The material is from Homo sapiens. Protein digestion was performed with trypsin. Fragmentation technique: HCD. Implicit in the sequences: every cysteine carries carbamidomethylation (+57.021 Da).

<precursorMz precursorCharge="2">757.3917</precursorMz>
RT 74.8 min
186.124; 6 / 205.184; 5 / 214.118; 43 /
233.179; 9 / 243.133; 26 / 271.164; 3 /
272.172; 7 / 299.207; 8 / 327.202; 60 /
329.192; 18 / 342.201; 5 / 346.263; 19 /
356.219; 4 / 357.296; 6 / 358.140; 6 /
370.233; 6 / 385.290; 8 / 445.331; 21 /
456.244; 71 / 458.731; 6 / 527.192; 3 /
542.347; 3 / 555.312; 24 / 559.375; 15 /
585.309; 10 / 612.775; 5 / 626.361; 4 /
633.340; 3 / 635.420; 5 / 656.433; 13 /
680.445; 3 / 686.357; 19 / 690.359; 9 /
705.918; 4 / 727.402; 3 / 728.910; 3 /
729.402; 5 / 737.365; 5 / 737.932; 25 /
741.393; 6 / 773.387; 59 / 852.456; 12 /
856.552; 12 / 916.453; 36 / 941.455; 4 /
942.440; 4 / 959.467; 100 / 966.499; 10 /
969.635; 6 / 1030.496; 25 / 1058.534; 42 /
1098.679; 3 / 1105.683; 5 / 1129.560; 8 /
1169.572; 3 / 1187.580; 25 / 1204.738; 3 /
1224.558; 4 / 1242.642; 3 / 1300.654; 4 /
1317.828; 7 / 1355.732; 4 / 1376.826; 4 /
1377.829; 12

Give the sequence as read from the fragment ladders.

A neutral mass of 1512.769 Da follows from the precursor at m/z 757.3917 with charge 2+.

The y series is read from the C-terminus and starts from water plus a proton (19.018):
y2 272.172: +253.154 = perhaps P + R (order unknown)
y3 329.192: +57.020 = G
y5 585.309: +256.117 = a gap consistent with Q + Q
y6 686.357: +101.048 = T
y7 773.387: +87.030 = S
y8 959.467: +186.080 = W
y9 1058.534: +99.067 = V
y10 1187.580: +129.046 = E
y11 1300.654: +113.074 = L/I
Last y ion to whole peptide (MH+): 213.12 = perhaps G + R, or N + V (order unknown)

In the b series, reading runs from the N-terminus and begins at a proton (1.007):
b2 214.118: +213.111 = perhaps G + R, or N + V (order unknown)
b3 327.202: +113.084 = L/I
b4 456.244: +129.042 = E
b5 555.312: +99.068 = V
b6 741.393: +186.081 = W

These singly charged ions give only part of the sequence: <213.111>LEVWST<256.117>G<253.154>. I and L are not distinguished.

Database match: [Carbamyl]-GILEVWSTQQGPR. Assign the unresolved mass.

[Carbamyl]-GI weighs 213.111, for the gap of 213.111.
QQ weighs 256.117, for the gap of 256.117.
PR weighs 253.154, for the gap of 253.154.
The peptide's calculated mass is 1512.768 Da.

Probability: 99%
Peaks accounted for:
a2: 186.12
b2: 214.12
int LE: 243.13
y2: 272.17
a3: 299.21
b3: 327.20
y3: 329.19
int LEV: 342.20
int ILE: 356.22
b4: 456.24
b5: 555.31
y5: 585.31
y6: 686.36
b6: 741.39
y7: 773.39
y8-H2O: 941.46
y8-NH3: 942.44
y8: 959.47
y9: 1058.53
y10-H2O: 1169.57
y10: 1187.58
y11: 1300.65